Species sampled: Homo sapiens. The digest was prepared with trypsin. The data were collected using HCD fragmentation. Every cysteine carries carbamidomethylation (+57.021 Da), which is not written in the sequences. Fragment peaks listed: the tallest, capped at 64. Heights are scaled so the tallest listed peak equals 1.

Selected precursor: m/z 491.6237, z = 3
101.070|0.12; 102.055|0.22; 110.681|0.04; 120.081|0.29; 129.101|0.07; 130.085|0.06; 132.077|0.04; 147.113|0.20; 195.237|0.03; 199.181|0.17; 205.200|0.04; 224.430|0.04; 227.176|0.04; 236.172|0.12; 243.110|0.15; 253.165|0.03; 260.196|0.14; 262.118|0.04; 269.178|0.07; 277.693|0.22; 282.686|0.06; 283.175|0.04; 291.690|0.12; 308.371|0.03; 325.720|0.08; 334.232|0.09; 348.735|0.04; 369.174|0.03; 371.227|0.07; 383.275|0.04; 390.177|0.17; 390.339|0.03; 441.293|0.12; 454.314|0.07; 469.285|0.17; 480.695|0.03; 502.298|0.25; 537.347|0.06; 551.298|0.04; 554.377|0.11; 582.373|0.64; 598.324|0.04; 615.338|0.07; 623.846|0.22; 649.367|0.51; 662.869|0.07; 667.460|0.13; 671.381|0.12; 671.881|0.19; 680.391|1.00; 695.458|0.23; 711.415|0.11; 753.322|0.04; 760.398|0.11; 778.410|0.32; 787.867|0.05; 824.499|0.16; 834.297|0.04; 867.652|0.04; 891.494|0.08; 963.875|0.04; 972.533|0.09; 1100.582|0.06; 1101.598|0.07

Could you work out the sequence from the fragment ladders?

For the precursor at m/z 491.6237 in charge state 3+, the neutral mass is 1471.849 Da.

y-ion ladder, read starting at the C-terminus, from H2O plus a proton (19.018):
y1 147.113: +128.095 = K
y2 260.196: +113.083 = L/I
y4 502.298: +242.102 = a mass that would fit N + Q
y5 649.367: +147.069 = F
y6 778.410: +129.043 = E
y7 891.494: +113.084 = L/I
The gap from the last y ion to the whole peptide (MH+) is 581.36, which corresponds to a gap (residues unknown)

Take a proton (1.007) as the start and read the b series from the N-terminus:
b2 227.176: +226.169 = a mass that would fit L/I + L/I
b3 383.275: +156.099 = R
b4 454.314: +71.039 = A
b5 582.373: +128.059 = Q
b6 695.458: +113.085 = L/I
b7 824.499: +129.041 = E

These steps get as far as <gap 226.169>RAQLEF<gap 242.102>LK, leaving the gaps open. L = Leu or Ile.

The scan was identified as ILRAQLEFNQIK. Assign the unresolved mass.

- IL: calculated 226.168, observed 226.169
- NQ: calculated 242.102, observed 242.102
Peptide mass: 1471.851 Da (calculated).

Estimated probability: 99%
Peak annotations:
147.113: y1
260.196: y2
502.298: y4
649.367: y5
778.410: y6
891.494: y7
623.846: y10++
680.391: y11++
227.176: b2
383.275: b3
454.314: b4
582.373: b5
291.690: b5++
695.458: b6
824.499: b7
129.101: y1-H2O
130.085: y1-NH3
371.227: y3-NH3
760.398: y6-H2O
615.338: y10-NH3++
671.381: y11-H2O++
671.881: y11-NH3++
282.686: b5-H2O++
283.175: b5-NH3++
199.181: a2
554.377: a5
667.460: a6
243.110: int NQ
262.118: int FN
390.177: int FNQ
469.285: int LRAQ
101.070: Imm-Q
102.055: Imm-E
120.081: Imm-F